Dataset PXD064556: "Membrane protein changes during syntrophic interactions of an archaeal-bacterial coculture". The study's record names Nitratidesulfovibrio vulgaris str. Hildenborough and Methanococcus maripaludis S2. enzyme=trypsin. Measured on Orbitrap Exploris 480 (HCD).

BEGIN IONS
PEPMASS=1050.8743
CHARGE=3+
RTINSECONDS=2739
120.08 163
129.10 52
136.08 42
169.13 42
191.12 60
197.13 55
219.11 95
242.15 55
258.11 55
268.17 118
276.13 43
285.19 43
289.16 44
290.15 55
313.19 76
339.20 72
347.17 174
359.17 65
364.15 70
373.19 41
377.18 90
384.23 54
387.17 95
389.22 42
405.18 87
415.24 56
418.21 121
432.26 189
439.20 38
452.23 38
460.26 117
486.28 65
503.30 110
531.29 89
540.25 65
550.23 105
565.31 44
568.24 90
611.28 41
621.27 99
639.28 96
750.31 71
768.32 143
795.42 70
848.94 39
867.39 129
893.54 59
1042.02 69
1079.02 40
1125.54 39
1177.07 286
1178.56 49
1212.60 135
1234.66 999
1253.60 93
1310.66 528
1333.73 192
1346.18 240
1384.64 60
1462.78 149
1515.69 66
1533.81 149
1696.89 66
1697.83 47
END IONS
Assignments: y3 at 289.16, y4 at 452.23, y5 at 565.31, y7 at 795.42, y10 at 1125.54, y12 at 1253.60, y13 at 1384.64, y14 at 1515.69, y20^2 at 1079.02, y22^2 at 1177.07, y23^2 at 1212.60, y25^2 at 1310.66, y26^2 at 1346.18, b2 at 219.11, b3 at 290.15, b4 at 347.17, b5 at 460.26, b6 at 531.29, y11-18 at 1178.56, a2 at 191.12, a5 at 432.26, a6 at 503.30, internal AGI at 242.15, internal APV at 268.17, internal AAGI at 313.19, internal GIAP at 339.20, immonium F at 120.08, immonium Y at 136.08
Candidates: {"FAAGIAPVAPVIGDDLKMMGATNDMVLYGGR": "very high"}
Molecular formula: C139H224N36O41S3 | Error: +9.5 ppm | Intensity explained: 46% | Bonds covered: 16 of 30 | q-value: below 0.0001 | Protein match: Methenyltetrahydromethanopterin cyclohydrolase (mch, Q6LY02) | Location: 207-237 | Protein's organism: Methanococcus maripaludis | Neutral mass: 3149.601 Da | Order not shown by the fragments: F1-A2, P7-V8, P10-V11, I12-K17, G20-A21, T22-D24, M25-V26, G29-R31
Probable co-eluting peptide: EAGFYAEVPEDLFNLMKK [z=2] - b3 at 258.11, b4 at 405.18, b5 at 568.24, b6 at 639.28, b7 at 768.32, b8 at 867.39, y7 at 893.54, y10 at 1234.66, y11 at 1333.73, y12 at 1462.78, y13 at 1533.81